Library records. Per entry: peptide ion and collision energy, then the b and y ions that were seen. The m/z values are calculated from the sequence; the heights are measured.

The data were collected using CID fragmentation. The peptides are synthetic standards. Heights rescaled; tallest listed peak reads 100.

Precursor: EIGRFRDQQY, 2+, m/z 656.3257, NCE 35
Peak: 310.140 / 3 [y2]
Peak: 355.167 / 3 [y5++]
Peak: 380.217 / 9 [b6++]
Peak: 428.701 / 21 [y6++]
Peak: 438.198 / 100 [y3]
Peak: 456.257 / 6 [b4]
Peak: 501.759 / 14 [b8++]
Peak: 506.752 / 3 [y7++]
Peak: 535.262 / 7 [y8++]
Peak: 553.225 / 1 [y4]
Peak: 565.789 / 39 [b9++]
Peak: 591.804 / 91 [y9++]
Peak: 603.325 / 11 [b5]
Peak: 709.326 / 3 [y5]
Peak: 759.426 / 7 [b6]
Peak: 856.395 / 21 [y6]
Peak: 874.453 / 34 [b7]

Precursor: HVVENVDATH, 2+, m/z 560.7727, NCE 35
Peak: 237.135 / 42 [b2]
Peak: 257.124 / 7 [y2]
Peak: 328.162 / 11 [y3]
Peak: 336.203 / 7 [b3]
Peak: 443.188 / 5 [y4]
Peak: 465.246 / 5 [b4]
Peak: 483.238 / 4 [b9++]
Peak: 542.257 / 28 [y5]
Peak: 579.289 / 5 [b5]
Peak: 656.300 / 7 [y6]
Peak: 678.357 / 5 [b6]
Peak: 785.342 / 15 [y7]
Peak: 793.384 / 15 [b7]
Peak: 864.421 / 10 [b8]
Peak: 884.411 / 100 [y8]
Peak: 965.469 / 22 [b9]
Peak: 983.479 / 14 [y9]

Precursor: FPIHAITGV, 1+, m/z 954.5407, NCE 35
Peak: 358.213 / 1 [b3]
Peak: 495.271 / 14 [b4]
Peak: 566.309 / 36 [b5]
Peak: 597.336 / 39 [y6]
Peak: 679.393 / 89 [b6]
Peak: 710.420 / 5 [y7]
Peak: 780.440 / 41 [b7]
Peak: 807.472 / 3 [y8]
Peak: 837.462 / 100 [b8]

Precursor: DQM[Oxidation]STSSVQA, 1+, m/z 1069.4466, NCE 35
Peak: 391.128 / 3 [b3]
Peak: 579.208 / 2 [b5]
Peak: 592.294 / 2 [y6]
Peak: 666.240 / 5 [b6]
Peak: 679.326 / 5 [y7]
Peak: 753.272 / 15 [b7]
Peak: 826.361 / 9 [y8]
Peak: 852.340 / 100 [b8]
Peak: 954.420 / 2 [y9]
Peak: 980.399 / 67 [b9]

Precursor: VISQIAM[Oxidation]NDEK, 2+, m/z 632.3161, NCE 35
Peak: 213.160 / 13 [b2]
Peak: 276.155 / 6 [y2]
Peak: 300.192 / 5 [b3]
Peak: 391.182 / 5 [y3]
Peak: 428.250 / 13 [b4]
Peak: 482.724 / 4 [y8++]
Peak: 505.225 / 17 [y4]
Peak: 526.240 / 81 [y9++]
Peak: 541.334 / 44 [b5]
Peak: 582.782 / 8 [y10++]
Peak: 612.372 / 13 [b6]
Peak: 652.261 / 26 [y5]
Peak: 723.298 / 100 [y6]
Peak: 759.407 / 10 [b7]
Peak: 836.382 / 39 [y7]
Peak: 873.450 / 5 [b8]
Peak: 964.440 / 14 [y8]
Peak: 988.477 / 11 [b9]
Peak: 1051.472 / 89 [y9]
Peak: 1117.519 / 9 [b10]

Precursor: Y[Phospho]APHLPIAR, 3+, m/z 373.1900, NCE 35
Peak: 175.119 / 9 [y1]
Peak: 228.650 / 10 [y4++]
Peak: 246.156 / 5 [y2]
Peak: 285.192 / 1 [y5++]
Peak: 315.074 / 9 [b2]
Peak: 331.639 / 3 [b5++]
Peak: 353.722 / 5 [y6++]
Peak: 359.240 / 7 [y3]
Peak: 380.165 / 1 [b6++]
Peak: 402.248 / 100 [y7++]
Peak: 436.707 / 1 [b7++]
Peak: 437.767 / 2 [y8++]
Peak: 456.293 / 6 [y4]
Peak: 472.225 / 2 [b8++]
Peak: 549.186 / 3 [b4]
Peak: 569.377 / 1 [y5]
Peak: 662.270 / 4 [b5]

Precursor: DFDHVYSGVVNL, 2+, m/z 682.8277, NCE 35
Peak: 246.145 / 17 [y2]
Peak: 263.103 / 1 [b2]
Peak: 345.213 / 29 [y3]
Peak: 378.130 / 4 [b3]
Peak: 444.282 / 2 [y4]
Peak: 461.190 / 2 [b8++]
Peak: 494.267 / 2 [y9++]
Peak: 501.303 / 4 [y5]
Peak: 510.725 / 16 [b9++]
Peak: 515.188 / 3 [b4]
Peak: 551.780 / 6 [y10++]
Peak: 560.259 / 25 [b10++]
Peak: 588.335 / 26 [y6]
Peak: 614.257 / 15 [b5]
Peak: 617.280 / 47 [b11++]
Peak: 625.314 / 15 [y11++]
Peak: 751.398 / 3 [y7]
Peak: 777.320 / 21 [b6]
Peak: 850.467 / 1 [y8]
Peak: 864.352 / 11 [b7]
Peak: 921.374 / 7 [b8]
Peak: 987.526 / 8 [y9]
Peak: 1020.442 / 100 [b9]
Peak: 1102.553 / 2 [y10]
Peak: 1119.510 / 83 [b10]
Peak: 1233.553 / 4 [b11]
Peak: 1249.621 / 2 [y11]

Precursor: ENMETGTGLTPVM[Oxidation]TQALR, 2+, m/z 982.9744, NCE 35
Peak: 359.240 / 3 [y3]
Peak: 487.299 / 3 [y4]
Peak: 504.176 / 1 [b4]
Peak: 588.346 / 7 [y5]
Peak: 605.224 / 1 [b5]
Peak: 662.245 / 2 [b6]
Peak: 731.390 / 2 [y14++]
Peak: 735.382 / 7 [y6]
Peak: 763.293 / 2 [b7]
Peak: 795.911 / 2 [y15++]
Peak: 820.314 / 1 [b8]
Peak: 861.432 / 4 [y16++]
Peak: 918.453 / 2 [y17++]
Peak: 931.503 / 100 [y8]
Peak: 933.398 / 22 [b9]
Peak: 1032.551 / 46 [y9]
Peak: 1034.446 / 23 [b10]
Peak: 1145.635 / 7 [y10]
Peak: 1202.656 / 19 [y11]
Peak: 1230.567 / 2 [b12]
Peak: 1303.704 / 6 [y12]
Peak: 1360.725 / 11 [y13]
Peak: 1377.603 / 2 [b13]
Peak: 1461.773 / 8 [y14]
Peak: 1790.830 / 2 [b17]